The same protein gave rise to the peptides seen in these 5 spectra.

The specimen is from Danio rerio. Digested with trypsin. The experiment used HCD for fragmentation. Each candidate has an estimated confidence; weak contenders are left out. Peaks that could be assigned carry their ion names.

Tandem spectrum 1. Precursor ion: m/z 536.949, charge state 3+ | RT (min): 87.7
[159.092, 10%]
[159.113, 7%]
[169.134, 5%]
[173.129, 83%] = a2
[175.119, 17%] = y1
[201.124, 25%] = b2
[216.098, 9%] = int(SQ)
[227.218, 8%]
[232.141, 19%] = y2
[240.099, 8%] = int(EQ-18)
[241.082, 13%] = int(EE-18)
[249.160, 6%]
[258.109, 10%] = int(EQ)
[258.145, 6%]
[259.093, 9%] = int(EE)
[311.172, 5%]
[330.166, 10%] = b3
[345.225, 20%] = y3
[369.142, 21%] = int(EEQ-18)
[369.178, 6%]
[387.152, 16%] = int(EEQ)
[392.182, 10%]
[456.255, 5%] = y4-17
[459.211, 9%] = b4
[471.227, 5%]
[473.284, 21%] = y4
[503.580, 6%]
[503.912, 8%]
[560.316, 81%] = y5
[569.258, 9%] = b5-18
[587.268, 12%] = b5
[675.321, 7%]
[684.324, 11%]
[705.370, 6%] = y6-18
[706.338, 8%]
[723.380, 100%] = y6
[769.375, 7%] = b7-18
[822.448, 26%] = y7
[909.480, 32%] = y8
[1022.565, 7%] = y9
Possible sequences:
1. SIEEQLSVYSQIGR, probability 99%

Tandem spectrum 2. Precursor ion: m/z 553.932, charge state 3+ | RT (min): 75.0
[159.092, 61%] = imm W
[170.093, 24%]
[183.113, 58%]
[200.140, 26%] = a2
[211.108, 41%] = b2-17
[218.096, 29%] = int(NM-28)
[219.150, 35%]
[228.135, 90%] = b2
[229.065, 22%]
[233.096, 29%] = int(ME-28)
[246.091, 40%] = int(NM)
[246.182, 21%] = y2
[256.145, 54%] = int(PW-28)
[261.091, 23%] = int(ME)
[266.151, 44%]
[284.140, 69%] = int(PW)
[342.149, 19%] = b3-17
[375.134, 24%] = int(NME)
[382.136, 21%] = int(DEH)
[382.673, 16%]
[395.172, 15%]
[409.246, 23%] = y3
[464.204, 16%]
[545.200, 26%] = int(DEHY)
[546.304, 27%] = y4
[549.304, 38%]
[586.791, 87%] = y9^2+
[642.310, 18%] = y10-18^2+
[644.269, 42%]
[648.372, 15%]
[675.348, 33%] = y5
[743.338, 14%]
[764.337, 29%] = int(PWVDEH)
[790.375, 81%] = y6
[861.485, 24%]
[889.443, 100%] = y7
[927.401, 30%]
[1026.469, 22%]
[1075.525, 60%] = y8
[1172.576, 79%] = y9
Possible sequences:
1. LNMEPWVDEHYVK, probability 99%

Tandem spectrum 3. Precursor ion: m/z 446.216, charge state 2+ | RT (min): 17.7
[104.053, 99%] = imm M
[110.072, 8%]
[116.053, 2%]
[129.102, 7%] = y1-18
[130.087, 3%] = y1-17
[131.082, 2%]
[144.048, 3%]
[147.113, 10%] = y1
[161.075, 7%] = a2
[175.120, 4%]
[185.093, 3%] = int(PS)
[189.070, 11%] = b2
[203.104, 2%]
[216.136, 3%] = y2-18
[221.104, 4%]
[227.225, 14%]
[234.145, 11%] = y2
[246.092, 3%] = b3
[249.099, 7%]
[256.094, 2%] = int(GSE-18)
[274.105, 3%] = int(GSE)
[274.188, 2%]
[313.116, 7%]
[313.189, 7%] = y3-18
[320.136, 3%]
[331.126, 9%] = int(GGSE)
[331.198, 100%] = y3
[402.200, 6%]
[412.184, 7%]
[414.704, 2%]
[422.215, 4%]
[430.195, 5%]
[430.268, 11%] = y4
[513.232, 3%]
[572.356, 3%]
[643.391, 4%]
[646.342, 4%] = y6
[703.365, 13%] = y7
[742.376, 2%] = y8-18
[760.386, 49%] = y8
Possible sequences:
1. MGGSEVPSK, probability 99%

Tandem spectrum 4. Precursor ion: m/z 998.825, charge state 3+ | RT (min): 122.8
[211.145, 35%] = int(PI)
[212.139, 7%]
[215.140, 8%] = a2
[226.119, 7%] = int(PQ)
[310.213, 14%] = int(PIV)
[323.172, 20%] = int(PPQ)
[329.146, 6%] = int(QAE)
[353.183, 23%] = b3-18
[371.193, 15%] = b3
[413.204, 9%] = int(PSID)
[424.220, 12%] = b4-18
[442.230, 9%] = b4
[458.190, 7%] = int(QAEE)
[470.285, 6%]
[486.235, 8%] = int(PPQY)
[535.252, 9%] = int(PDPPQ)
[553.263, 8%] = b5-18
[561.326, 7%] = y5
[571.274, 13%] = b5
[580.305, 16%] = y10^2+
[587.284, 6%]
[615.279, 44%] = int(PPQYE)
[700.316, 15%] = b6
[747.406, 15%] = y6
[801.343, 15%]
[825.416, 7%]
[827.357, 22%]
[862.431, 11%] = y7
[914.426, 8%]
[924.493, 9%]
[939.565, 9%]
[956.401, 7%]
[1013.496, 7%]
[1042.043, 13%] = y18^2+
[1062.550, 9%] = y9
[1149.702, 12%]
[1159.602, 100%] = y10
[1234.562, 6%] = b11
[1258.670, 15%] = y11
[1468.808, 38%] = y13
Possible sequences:
1. EIQAEEPDPPQYEPIVPSIDWSDIVK, probability 99%

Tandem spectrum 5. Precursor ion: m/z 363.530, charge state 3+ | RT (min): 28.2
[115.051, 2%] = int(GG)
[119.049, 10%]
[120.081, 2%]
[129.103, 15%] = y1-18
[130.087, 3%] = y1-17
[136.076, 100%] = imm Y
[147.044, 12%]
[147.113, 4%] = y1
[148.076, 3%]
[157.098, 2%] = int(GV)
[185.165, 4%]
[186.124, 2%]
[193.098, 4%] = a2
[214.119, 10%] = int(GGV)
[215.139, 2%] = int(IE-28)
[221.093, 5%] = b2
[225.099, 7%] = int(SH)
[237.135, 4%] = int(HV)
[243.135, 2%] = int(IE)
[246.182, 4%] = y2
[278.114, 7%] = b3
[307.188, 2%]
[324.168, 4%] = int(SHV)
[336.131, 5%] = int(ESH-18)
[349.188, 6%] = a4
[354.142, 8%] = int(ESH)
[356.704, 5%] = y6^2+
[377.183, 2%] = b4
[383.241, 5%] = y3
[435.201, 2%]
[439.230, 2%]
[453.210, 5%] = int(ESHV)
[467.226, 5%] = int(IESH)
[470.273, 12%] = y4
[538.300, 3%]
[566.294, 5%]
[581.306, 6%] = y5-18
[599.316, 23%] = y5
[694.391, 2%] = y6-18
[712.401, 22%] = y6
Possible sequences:
1. YGGVIESHVK, probability 99%

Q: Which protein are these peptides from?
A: Transferrin receptor protein 1 (tfr1b, A0AB32TIL0).

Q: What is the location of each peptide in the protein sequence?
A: EIQAEEPDPPQYEPIVPSIDWSDIVK (117-142), SIEEQLSVYSQIGR (152-165), LNMEPWVDEHYVK (186-198), MGGSEVPSK (354-362), YGGVIESHVK (619-628).

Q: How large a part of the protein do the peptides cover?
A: 9% coverage, from 72 of 771 residues.